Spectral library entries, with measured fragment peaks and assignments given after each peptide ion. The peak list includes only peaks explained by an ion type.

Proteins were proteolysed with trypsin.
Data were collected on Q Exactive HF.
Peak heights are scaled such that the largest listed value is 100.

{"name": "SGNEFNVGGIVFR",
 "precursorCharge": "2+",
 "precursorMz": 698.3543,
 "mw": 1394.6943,
 "ms2": [[120.081, 13, "imm. F"], [143.118, 5, "int GI-CO"], [145.061, 7, "b2"], [171.113, 4, "int GI"], [175.119, 16, "y1"], [226.082, 5, "int NE-H2O"], [228.134, 5, "int GGI"], [244.093, 11, "int NE"], [259.105, 13, "b3"], [305.162, 4, "y2-NH3"], [322.187, 12, "y2"], [360.151, 5, "a4"], [371.119, 8, "b4-NH3"], [373.150, 4, "int NEF-H2O"], [388.144, 12, "b4"], [391.160, 4, "int NEF"], [421.254, 9, "y3"], [518.191, 5, "b5-NH3"], [591.364, 12, "y5"], [632.231, 8, "b6-NH3"], [648.383, 100, "y6"], [731.298, 4, "b7-NH3"], [747.453, 33, "y7"], [844.468, 6, "y8-NH3"], [861.495, 60, "y8"], [991.538, 4, "y9-NH3"], [1008.564, 41, "y9"], [1137.603, 8, "y10"]]}
Estimated probability: 95%